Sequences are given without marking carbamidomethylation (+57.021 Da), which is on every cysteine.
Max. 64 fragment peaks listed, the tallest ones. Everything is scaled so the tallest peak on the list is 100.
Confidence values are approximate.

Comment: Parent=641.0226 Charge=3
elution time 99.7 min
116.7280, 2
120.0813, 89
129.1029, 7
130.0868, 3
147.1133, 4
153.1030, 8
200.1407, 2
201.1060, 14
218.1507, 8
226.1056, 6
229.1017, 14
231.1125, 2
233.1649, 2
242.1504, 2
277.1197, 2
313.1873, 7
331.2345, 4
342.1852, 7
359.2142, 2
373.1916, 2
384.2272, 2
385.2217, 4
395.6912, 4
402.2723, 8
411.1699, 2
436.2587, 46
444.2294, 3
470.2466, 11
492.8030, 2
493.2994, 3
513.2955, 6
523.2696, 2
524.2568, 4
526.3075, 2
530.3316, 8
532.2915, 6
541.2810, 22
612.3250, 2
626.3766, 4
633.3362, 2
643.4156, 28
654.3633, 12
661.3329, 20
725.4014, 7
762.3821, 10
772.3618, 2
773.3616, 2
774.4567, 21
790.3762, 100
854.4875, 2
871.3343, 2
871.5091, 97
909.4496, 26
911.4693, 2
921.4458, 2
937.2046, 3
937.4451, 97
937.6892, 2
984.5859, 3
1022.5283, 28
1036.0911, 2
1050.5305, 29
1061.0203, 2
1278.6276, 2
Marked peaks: {"147.1133": "y1", "218.1507": "y2", "331.2345": "y3", "402.2723": "y4", "530.3316": "y5", "643.4156": "y6", "774.4567": "y7", "871.5091": "y8", "436.2587": "y8++", "984.5859": "y9", "492.8030": "y9++", "385.2217": "b3", "532.2915": "b4", "661.3329": "b5", "790.3762": "b6", "395.6912": "b6++", "937.4451": "b7", "1050.5305": "b8", "1278.6276": "b10", "129.1029": "y1-H2O", "130.0868": "y1-NH3", "200.1407": "y2-H2O", "854.4875": "y8-NH3", "772.3618": "b6-H2O", "633.3362": "a5", "762.3821": "a6", "909.4496": "a7", "1022.5283": "a8", "201.1060": "internal PM-CO", "229.1017": "internal PM", "242.1504": "internal LQ", "277.1197": "internal EF", "313.1873": "internal LQA", "342.1852": "internal LPM", "373.1916": "internal MLQ", "384.2272": "internal QAIA", "444.2294": "internal MLQA", "470.2466": "internal PMLQ", "541.2810": "internal PMLQA", "654.3633": "internal PMLQAI", "120.0813": "immonium F"}
Interpretation: RVEFEEFLPMLQAIAK
How sure: high
Alternative assignments: none
Theoretical neutral mass: 1920.0179 Da
Precursor mass error: +14.6 ppm
Matched intensity: 92%
Bonds covered: 13 of 15
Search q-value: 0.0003
Source protein: Calglandulin (LOC110074831, A0A6J0T4W3)
Protein positions: 125-140
Organism: Pogona vitticeps
Order not shown by the fragments: R1-E3

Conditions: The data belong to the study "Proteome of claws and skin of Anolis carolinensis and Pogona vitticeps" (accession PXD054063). Species listed for the study: Anolis carolinensis and Pogona vitticeps. The sample: material: back skin. The protein sample was treated with trypsin for digestion. MS2 spectra: HCD, acquired on Orbitrap Exploris 480.